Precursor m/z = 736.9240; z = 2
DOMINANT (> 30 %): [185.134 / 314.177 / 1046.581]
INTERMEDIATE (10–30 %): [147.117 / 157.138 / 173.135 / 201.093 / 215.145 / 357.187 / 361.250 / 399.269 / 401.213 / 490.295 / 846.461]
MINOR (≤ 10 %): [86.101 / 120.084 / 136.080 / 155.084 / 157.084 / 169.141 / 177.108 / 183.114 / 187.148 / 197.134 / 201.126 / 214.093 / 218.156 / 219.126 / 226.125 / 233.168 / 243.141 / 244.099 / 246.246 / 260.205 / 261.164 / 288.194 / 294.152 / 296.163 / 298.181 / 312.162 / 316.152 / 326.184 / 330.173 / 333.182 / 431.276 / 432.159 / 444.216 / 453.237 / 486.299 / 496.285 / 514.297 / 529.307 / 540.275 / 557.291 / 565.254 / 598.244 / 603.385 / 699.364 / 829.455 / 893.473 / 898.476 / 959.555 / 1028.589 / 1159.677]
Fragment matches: b2 at 185.134 | b3 at 314.177 | y9 at 1046.581 | TL internal at 215.145 | AE internal at 201.093 | y4 at 490.295 | IDQ internal at 357.187 | a2 at 157.138 | y7 at 846.461 | IS-CO internal at 173.135 | AEIS internal at 401.213 | y1 at 147.117 | y3 at 361.250 | TL-H2O internal at 197.134 | y8 at 959.555 | b5-H2O at 496.285 | TL-CO internal at 187.148 | IS internal at 201.126 | EI internal at 243.141 | DQ internal at 244.099 | SID internal at 316.152 | a5 at 486.299 | EIS-H2O internal at 312.162 | SIDQ internal at 444.216 | y5 at 603.385 | y10 at 1159.677 | b3-H2O at 296.163 | a1 at 86.101 | EIS internal at 330.173 | y2 at 260.205 | b5 at 514.297 | y9-H2O at 1028.589 | y7-NH3 at 829.455 | IS-H2O internal at 183.114
Suggested sequence: LAEISIDQIETLK (high)
Monoisotopic mass: 1471.8134 Da; Error: +13.6 ppm; Neutral mass: 1471.833 Da; Stretches of unproven order: L1-A2, D7-Q8

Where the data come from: Conditions of this sample: organism: Leptospira biflexa; strain: serovar Patoc strain Patoc 1 (Paris); fraction: gel section 9. Protease for the digest: trypsin. Note that the instrument was Q Exactive.